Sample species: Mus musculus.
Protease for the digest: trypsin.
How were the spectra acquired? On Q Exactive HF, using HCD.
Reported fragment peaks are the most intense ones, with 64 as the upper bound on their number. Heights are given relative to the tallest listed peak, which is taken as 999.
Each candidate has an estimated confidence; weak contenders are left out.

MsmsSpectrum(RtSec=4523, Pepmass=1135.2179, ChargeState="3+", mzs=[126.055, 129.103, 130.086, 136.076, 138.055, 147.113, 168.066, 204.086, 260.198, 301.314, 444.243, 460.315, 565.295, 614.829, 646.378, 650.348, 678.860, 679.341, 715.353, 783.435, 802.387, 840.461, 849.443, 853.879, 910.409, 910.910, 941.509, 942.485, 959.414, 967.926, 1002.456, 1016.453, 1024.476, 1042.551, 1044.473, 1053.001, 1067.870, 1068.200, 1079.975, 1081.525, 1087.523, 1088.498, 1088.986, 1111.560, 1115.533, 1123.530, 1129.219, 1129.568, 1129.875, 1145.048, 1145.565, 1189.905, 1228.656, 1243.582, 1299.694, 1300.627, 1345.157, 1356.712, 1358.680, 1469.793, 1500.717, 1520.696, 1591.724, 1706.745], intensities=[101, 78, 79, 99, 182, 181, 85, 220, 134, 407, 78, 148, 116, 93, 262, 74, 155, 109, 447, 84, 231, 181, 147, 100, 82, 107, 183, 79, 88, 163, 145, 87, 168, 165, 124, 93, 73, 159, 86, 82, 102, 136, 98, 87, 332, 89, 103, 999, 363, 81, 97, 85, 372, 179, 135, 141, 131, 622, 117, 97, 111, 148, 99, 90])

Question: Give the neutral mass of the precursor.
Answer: With 1.00728 as the proton mass, (m/z − 1.00728) × 3 = 3402.632 Da.

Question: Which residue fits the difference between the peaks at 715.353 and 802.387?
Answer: Peak-to-peak difference 87.034; matches serine (S), residue mass 87.032.

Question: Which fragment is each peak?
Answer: 147.113 is y(1) +K, 260.198 is y(2) +L, 460.315 is y(4) +SI, 646.378 is y(6) +GE, 783.435 is y(7) +H, 840.461 is y(8) +G, 941.509 is y(9) +T, 1042.551 is y(10) +T, 1129.568 is y(11) +S, 565.295 is y(11)++, 1228.656 is y(12) +V, 614.829 is y(12)++, 1299.694 is y(13) +A, 650.348 is y(13)++, 1356.712 is y(14) +G, 678.860 is y(14)++, 1469.793 is y(15) +L, 849.443 is y(17)++ +NN, 942.485 is y(19)++ +AD, 1145.048 is y(24)++, 1345.157 is y(28)++, 444.243 is b(4), 715.353 is b(7) +VGD, 802.387 is b(8) +S, 1002.456 is b(10) +PC, 1115.533 is b(11) +I, 1243.582 is b(13) +GA, 1300.627 is b(14) +G, 1520.696 is b(16) +GY, 1591.724 is b(17) +A, 1706.745 is b(18) +D, 853.879 is b(18)++, 910.910 is b(19)++ +N, 967.926 is b(20)++ +N, 1024.476 is b(21)++ +L, 1053.001 is b(22)++ +G, 1088.498 is b(23)++ +A, 129.103 is y(1)-H2O, 130.086 is y(1)-NH3, 1111.560 is y(11)-H2O, 959.414 is b(20)-NH3++, 1044.473 is b(22)-NH3++, 1079.975 is b(23)-NH3++, 1129.219 is precursor-H2O+++, 136.076 is imm. Y

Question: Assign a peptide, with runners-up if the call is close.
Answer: MVGRVGDSPCIGAGGYADNNLGAVSTTGHGESILK (confidence 99%)

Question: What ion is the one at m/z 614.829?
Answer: m/z 614.829: y(12)++, the last 12 residues (VSTTGHGESILK), charge 2+.